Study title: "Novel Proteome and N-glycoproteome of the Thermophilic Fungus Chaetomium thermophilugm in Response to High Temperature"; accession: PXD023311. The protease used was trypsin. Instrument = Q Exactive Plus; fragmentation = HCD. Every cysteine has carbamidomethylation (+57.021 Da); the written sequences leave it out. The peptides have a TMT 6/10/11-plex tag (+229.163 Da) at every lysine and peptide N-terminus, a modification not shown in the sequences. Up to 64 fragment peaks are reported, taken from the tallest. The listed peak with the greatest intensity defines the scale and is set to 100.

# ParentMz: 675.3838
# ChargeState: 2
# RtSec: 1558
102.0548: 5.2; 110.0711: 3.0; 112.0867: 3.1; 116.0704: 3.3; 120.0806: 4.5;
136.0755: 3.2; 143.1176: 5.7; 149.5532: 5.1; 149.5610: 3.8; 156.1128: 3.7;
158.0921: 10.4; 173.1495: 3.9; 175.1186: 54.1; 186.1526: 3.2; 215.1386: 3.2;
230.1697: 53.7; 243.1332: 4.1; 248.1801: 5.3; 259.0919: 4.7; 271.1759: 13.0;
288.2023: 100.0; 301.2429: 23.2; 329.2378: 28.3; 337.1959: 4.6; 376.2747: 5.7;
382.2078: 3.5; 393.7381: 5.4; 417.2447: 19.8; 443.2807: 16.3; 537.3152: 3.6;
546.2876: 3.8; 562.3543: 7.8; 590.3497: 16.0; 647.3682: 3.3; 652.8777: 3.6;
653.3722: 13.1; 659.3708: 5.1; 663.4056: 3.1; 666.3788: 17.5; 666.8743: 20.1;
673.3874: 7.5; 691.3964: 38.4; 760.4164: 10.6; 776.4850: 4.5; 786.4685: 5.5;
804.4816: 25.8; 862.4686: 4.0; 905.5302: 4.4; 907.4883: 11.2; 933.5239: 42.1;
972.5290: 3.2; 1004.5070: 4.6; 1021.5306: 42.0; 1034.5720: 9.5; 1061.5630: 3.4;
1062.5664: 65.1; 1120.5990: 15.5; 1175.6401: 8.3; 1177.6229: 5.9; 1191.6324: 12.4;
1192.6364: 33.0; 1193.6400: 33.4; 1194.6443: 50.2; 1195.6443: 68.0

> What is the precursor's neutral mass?
Computed: 1348.753 Da. Method: (m/z − 1.00728) × 2.

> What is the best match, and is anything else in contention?
VNFTIEEIR, very strong, 99%

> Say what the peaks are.
m/z 102.05: imm E
m/z 112.09: imm R-NH3
m/z 120.08: imm F
m/z 158.09: y1-NH3
m/z 175.12: y1
m/z 215.14: int TI
m/z 230.17: intact tag
m/z 243.13: int IE
m/z 259.09: int EE
m/z 271.18: y2-NH3
m/z 288.20: y2
m/z 301.24: a1
m/z 329.24: b1
m/z 417.24: y3
m/z 443.28: b2
m/z 546.29: y4
m/z 562.35: a3
m/z 590.35: b3
m/z 659.37: y5
m/z 663.41: a4
m/z 666.38: precursor-H2O 2+
m/z 666.87: precursor-NH3 2+
m/z 673.39: b4-H2O
m/z 691.40: b4
m/z 760.42: y6
m/z 776.49: a5
m/z 786.47: b5-H2O
m/z 804.48: b5
m/z 905.53: a6
m/z 907.49: y7
m/z 933.52: b6
m/z 1004.51: y8-NH3
m/z 1021.53: y8
m/z 1034.57: a7
m/z 1062.57: b7
m/z 1175.64: b8

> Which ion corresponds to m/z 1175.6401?
m/z 1175.6401 is identified as b8, representing the first 8 residues (VNFTIEEI), charge 1+.

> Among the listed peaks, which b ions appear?
b1, b2, b3, b4, b5, b6, b7 and b8.

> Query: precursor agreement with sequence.
Compared with the calculated m/z (675.3850), the error amounts to -1.7 ppm.

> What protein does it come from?
Elongation factor 2 (CTHT_0033570, G0S5T7, Chaetomium thermophilum), residues 2 to 10.